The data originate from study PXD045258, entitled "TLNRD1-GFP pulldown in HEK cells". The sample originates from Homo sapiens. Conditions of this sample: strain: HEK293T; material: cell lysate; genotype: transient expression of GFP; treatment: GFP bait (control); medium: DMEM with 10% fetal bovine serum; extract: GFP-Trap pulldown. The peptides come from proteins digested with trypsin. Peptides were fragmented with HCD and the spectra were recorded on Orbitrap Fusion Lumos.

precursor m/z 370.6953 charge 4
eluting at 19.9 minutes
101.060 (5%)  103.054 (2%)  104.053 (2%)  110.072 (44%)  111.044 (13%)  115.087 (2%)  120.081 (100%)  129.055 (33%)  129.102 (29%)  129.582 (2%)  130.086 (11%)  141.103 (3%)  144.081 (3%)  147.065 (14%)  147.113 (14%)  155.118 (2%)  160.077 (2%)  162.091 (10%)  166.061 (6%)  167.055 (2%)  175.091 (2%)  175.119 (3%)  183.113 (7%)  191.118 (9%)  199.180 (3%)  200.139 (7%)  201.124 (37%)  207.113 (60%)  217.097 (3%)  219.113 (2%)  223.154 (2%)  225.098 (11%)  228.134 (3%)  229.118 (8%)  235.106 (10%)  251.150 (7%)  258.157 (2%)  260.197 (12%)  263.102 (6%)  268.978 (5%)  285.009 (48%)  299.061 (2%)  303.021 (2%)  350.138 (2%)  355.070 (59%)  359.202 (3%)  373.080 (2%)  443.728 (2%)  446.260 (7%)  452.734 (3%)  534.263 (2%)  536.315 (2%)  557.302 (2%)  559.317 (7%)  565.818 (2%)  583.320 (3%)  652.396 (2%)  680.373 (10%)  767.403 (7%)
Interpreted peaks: y1 +K 147.113; y2 +L 260.197; y4 +GE 446.260; y5 +H 583.320; y6 +P 680.373; y7 +S 767.403; y8(2+) +H 452.734; y10(2+) +LI 565.818; b2 +SF 235.106; b3 +D 350.138; y1-H2O 129.102; y1-NH3 130.086; y8-H2O(2+) 443.728; y10-NH3(2+) 557.302; b2-H2O 217.097; a2 207.113; int(DL-CO) 201.124; int(IH-CO) 223.154; int(HS) 225.098; int(DL) 229.118; int(IH) 251.150; int(FD) 263.102; int(PHGEL) 534.263; H immonium 110.072; F immonium 120.081
Potential peptides:
1. SFDLIHSPHGELK (0.99)
Monoisotopic mass: 1478.7518 Da | Precursor error: +0.2 ppm | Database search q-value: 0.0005 | From protein: WD repeat-containing protein 3 (WDR3, Q9UNX4) | Taxon: Homo sapiens | Measured neutral mass: 1478.752 Da